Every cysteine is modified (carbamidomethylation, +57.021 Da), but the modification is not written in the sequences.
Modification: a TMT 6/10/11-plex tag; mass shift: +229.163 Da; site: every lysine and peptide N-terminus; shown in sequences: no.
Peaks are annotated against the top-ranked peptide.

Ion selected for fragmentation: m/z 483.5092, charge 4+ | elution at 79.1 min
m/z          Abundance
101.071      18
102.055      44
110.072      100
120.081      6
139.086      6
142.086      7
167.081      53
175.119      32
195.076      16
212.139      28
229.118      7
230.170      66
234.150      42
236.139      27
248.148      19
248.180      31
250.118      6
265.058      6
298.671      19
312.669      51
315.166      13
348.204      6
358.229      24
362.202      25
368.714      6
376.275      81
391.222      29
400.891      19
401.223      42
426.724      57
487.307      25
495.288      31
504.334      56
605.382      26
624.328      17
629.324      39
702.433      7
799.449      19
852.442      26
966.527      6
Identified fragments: {"y_1": 376.275, "y_2": 504.334, "y_3": 605.382, "y_4": 702.433, "b_1": 358.229, "b_2": 495.288, "b_2^2": 248.148, "b_3": 624.328, "b_3^2": 312.669, "b_4^2": 362.202, "b_5": 852.442, "b_5^2": 426.724, "y_2-NH3": 487.307, "internal-EV": 229.118, "internal-PS[+79.9663]": 265.058, "imm(Q)": 101.071, "imm(E)": 102.055, "imm(H)": 110.072, "cleaved tag": 230.170}
First choice: QHEVEIPS[+79.9663]PTQK [near certain, 99%]
Elemental formula: C76[13C]8H138N19[15N]2O28P; Theoretical neutral mass: 1929.9967 Da; Mass error: +5.7 ppm; Bonds covered: 9 of 11; Protein match: 3',5'-cyclic-AMP phosphodiesterase 4D (Pde4d, Q01063); Taxon: Mus musculus; Precursor neutral mass: 1930.008 Da; Order taken from the database: I6-S8

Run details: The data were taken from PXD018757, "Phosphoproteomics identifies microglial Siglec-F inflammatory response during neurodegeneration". Taxonomy: Mus musculus. Recorded for this sample: method: TMT labelled, phosphopeptide enrichment, LC-MS/MS. Digest: trypsin. Fragmentation by HCD.